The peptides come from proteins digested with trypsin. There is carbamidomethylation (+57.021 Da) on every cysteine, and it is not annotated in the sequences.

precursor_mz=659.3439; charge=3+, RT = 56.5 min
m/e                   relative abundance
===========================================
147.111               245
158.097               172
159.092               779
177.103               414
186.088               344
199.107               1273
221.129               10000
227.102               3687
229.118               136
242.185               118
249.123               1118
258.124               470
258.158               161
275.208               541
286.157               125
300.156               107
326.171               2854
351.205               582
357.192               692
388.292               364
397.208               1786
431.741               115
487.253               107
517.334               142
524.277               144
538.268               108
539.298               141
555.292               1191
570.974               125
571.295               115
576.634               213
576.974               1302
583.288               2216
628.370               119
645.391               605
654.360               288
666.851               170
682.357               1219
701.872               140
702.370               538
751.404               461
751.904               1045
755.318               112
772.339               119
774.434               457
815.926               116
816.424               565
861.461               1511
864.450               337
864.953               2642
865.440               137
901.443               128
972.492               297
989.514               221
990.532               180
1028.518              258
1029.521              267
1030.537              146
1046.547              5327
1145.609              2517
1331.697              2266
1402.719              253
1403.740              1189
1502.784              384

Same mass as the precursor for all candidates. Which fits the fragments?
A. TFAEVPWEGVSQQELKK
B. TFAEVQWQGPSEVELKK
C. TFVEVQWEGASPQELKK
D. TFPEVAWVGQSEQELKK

Pick D, TFPEVAWVGQSEQELKK.

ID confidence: 0.99
Peak annotations: y1 at 147.111; imm. W at 159.092; int. GQ at 186.088; int. PE-28 at 199.107; a2 at 221.129; int. PE at 227.102; int. EV at 229.118; int. LK at 242.185; b2 at 249.123; int. AW at 258.124; int. WV-28 at 258.158; y2 at 275.208; int. WV at 286.157; int. EVA at 300.156; int. PEV at 326.171; int. VAW at 357.192; y3 at 388.292; int. PEVA at 397.208; y4 at 517.334; y15^3 at 576.634; int. PEVAW at 583.288; y5-17 at 628.370; y5 at 645.391; int. PEVAWV at 682.357; y12^2 at 701.872; y13^2 at 751.404; y6 at 774.434; y14^2 at 815.926; y7 at 861.461; y15^2 at 864.450; y8-17 at 972.492; y8 at 989.514; y9-17 at 1029.521; y9 at 1046.547; y10 at 1145.609; y11 at 1331.697; y12 at 1402.719